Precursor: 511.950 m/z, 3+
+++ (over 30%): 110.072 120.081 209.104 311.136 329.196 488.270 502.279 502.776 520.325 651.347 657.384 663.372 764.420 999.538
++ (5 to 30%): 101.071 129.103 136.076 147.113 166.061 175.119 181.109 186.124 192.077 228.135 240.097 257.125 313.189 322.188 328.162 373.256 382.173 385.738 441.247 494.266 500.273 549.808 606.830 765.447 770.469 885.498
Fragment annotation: imm H at 110.072 | imm F at 120.081 | y1 at 175.119 | a2 at 181.109 | b2 at 209.104 | int(LN) at 228.135 | b3 at 322.188 | int(NVN) at 328.162 | y5^2 at 329.196 | y3 at 373.256 | y6^2 at 385.738 | int(LNVN) at 441.247 | y12^3 at 488.270 | y8^2 at 500.273 | y4 at 520.325 | y9^2 at 549.808 | y10^2 at 606.830 | y5 at 657.384 | y11^2 at 663.372 | y6 at 770.469 | y7 at 885.498 | y8 at 999.538
Putative peptide: AHLNVNDLHFVVR (prob. 0.99)
Chemical formula: C69H108N22O18 | Calculated mass: 1532.8212 Da | Bonds covered: 11 of 12 | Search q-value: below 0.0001 | Source protein: Conserved hypothetical archaeal protein (MMP1223, Q6LXX3) | Protein positions: 123-135 | Observed mass: 1532.828 Da

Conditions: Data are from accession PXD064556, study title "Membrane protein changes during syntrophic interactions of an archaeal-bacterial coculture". The study covers Nitratidesulfovibrio vulgaris str. Hildenborough and Methanococcus maripaludis S2. Conditions of this sample: treatment: monoculture; material: whole cells; medium: CCMA medium, anaerobic, 37 °C; time: stationary phase. The protein sample was treated with trypsin for digestion. Spectra were recorded on Orbitrap Exploris 480 using HCD fragmentation.